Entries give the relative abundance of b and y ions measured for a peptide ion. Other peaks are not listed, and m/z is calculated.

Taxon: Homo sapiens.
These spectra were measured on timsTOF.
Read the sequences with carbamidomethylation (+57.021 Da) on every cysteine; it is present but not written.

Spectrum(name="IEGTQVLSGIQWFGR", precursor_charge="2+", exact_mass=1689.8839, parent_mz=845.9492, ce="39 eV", mz_array=[232.140, 243.134, 300.155, 379.209, 401.203, 529.262, 565.288, 628.330, 693.347, 741.414, 806.431, 828.446, 863.452, 885.468, 950.484, 998.552, 1063.568, 1126.610, 1162.637, 1290.695, 1391.743, 1448.765, 1459.758, 1516.779], intensity_array=[102, 273, 213, 222, 349, 301, 162, 518, 426, 106, 227, 391, 495, 173, 999, 160, 712, 190, 393, 81, 284, 106, 143, 250], assignment=["y2+", "b2+", "b3+", "y3+", "b4+", "b5+", "y4+", "b6+", "y5+", "b7+", "y6+", "b8+", "y7+", "b9+", "y8+", "b10+", "y9+", "b11+", "y10+", "y11+", "y12+", "y13+", "b13+", "b14+"])

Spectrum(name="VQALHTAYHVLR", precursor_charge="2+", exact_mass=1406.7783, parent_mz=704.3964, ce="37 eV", mz_array=[228.134, 288.203, 299.171, 387.271, 412.255, 524.330, 549.314, 650.362, 687.394, 721.399, 758.431, 859.478, 996.537, 1021.521, 1109.621, 1180.659], intensity_array=[422, 422, 999, 345, 476, 321, 262, 149, 505, 155, 369, 833, 387, 392, 309, 428], assignment=["b2+", "y2+", "b3+", "y3+", "b4+", "y4+", "b5+", "b6+", "y5+", "b7+", "y6+", "y7+", "y8+", "b9+", "y9+", "y10+"])

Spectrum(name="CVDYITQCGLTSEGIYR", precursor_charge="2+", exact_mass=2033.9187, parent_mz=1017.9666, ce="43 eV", mz_array=[260.106, 338.182, 375.133, 451.266, 508.288, 538.197, 637.330, 651.281, 724.362, 752.328, 825.410, 880.387, 938.494, 995.516, 1040.418, 1097.439, 1155.546, 1210.523, 1283.605, 1311.571, 1384.653, 1527.645, 1584.667, 1697.751], intensity_array=[471, 610, 451, 256, 722, 999, 312, 512, 359, 251, 364, 794, 318, 522, 169, 205, 343, 318, 471, 154, 246, 164, 179, 282], assignment=["b2+", "y2+", "b3+", "y3+", "y4+", "b4+", "y5+", "b5+", "y6+", "b6+", "y7+", "b7+", "y8+", "y9+", "b8+", "b9+", "y10+", "b10+", "y11+", "b11+", "y12+", "b13+", "b14+", "b15+"])

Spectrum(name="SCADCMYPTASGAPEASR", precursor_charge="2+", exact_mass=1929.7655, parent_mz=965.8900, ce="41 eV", mz_array=[434.134, 559.283, 594.165, 630.321, 687.342, 725.205, 774.374, 845.411, 888.268, 946.459, 985.321, 1043.512, 1086.369, 1157.406, 1206.575, 1244.438, 1301.459, 1372.497, 1497.646], intensity_array=[686, 305, 863, 474, 356, 457, 999, 584, 830, 533, 406, 872, 279, 457, 584, 652, 398, 212, 559], assignment=["b4+", "y5+", "b5+", "y6+", "y7+", "b6+", "y8+", "y9+", "b7+", "y10+", "b8+", "y11+", "b9+", "b10+", "y12+", "b11+", "b12+", "b13+", "y14+"])

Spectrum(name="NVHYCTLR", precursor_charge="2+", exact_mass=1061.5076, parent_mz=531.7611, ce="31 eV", mz_array=[351.178, 389.251, 549.281, 712.345, 775.319, 849.404, 888.403, 948.472], intensity_array=[155, 149, 405, 999, 245, 71, 100, 120], assignment=["b3+", "y3+", "y4+", "y5+", "b6+", "y6+", "b7+", "y7+"])

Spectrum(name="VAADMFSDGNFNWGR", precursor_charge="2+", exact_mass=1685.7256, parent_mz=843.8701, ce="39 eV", mz_array=[232.140, 242.150, 357.177, 418.220, 488.217, 532.263, 635.286, 679.331, 722.318, 793.374, 837.345, 850.395, 894.366, 965.422, 1008.409, 1052.454, 1155.478, 1199.523, 1269.521, 1330.563, 1445.590, 1455.600, 1516.627, 1587.665], intensity_array=[247, 137, 593, 409, 723, 429, 596, 327, 220, 45, 458, 599, 60, 713, 67, 999, 64, 726, 60, 346, 43, 157, 53, 64], assignment=["y2+", "b3+", "b4+", "y3+", "b5+", "y4+", "b6+", "y5+", "b7+", "y6+", "b8+", "y7+", "b9+", "y8+", "b10+", "y9+", "b11+", "y10+", "b12+", "y11+", "y12+", "b13+", "y13+", "y14+"])

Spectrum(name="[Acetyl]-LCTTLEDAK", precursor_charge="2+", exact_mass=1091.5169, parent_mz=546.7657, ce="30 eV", mz_array=[316.133, 333.177, 417.180, 676.351, 760.355, 777.399, 875.382, 946.419], intensity_array=[764, 999, 273, 824, 459, 557, 213, 191], assignment=["b2+", "y3+", "b3+", "y6+", "b6+", "y7+", "b7+", "b8+"])

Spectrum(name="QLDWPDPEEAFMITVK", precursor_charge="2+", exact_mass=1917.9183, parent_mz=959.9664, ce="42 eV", mz_array=[347.229, 357.177, 460.313, 543.256, 591.353, 640.309, 738.422, 755.336, 809.459, 938.502, 1164.597, 1279.624, 1376.677, 1459.620, 1562.756, 1677.783], intensity_array=[382, 894, 441, 999, 336, 390, 449, 348, 243, 180, 105, 155, 260, 185, 143, 160], assignment=["y3+", "b3+", "y4+", "b4+", "y5+", "b5+", "y6+", "b6+", "y7+", "y8+", "y10+", "y11+", "y12+", "b12+", "y13+", "y14+"])